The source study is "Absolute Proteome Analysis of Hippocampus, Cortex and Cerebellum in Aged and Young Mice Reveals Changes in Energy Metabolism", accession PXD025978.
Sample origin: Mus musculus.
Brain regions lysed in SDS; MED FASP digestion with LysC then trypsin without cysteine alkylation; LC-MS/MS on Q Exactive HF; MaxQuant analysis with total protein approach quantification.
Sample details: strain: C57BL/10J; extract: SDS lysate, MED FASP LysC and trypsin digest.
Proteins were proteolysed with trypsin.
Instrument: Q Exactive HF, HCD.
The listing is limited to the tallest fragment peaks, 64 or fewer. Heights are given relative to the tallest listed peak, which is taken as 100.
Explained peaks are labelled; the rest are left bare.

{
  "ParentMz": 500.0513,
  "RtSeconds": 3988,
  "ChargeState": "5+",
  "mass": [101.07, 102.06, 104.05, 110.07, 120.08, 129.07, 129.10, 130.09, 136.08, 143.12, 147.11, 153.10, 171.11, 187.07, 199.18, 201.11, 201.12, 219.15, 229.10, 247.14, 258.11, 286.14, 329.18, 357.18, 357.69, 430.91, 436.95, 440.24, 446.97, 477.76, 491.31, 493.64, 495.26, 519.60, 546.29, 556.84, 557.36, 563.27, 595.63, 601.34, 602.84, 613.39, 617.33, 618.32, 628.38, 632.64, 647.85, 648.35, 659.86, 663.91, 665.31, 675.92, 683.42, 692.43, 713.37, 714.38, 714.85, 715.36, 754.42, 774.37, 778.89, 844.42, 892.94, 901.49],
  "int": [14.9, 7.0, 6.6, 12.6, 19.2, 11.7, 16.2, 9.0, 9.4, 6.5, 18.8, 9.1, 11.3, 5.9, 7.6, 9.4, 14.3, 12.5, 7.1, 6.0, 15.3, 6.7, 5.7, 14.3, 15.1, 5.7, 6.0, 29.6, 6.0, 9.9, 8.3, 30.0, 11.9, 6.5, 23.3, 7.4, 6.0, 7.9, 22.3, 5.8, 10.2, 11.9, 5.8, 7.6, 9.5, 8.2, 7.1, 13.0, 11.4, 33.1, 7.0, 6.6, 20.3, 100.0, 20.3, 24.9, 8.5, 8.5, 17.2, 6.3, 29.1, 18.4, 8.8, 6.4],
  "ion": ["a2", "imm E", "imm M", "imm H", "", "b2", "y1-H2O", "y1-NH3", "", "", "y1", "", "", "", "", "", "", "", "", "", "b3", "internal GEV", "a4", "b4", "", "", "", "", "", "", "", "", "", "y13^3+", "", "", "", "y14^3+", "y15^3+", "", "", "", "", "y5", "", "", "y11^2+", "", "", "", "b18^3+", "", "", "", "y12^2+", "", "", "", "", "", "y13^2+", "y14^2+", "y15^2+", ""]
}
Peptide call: AGEVINQPMMMAARQLHDEARK
Confidence in the match: secure
Elemental formula: C103H174N34O32S3
Error: +0.2 ppm
Matched intensity: 32%
Bonds covered: 11 of 21
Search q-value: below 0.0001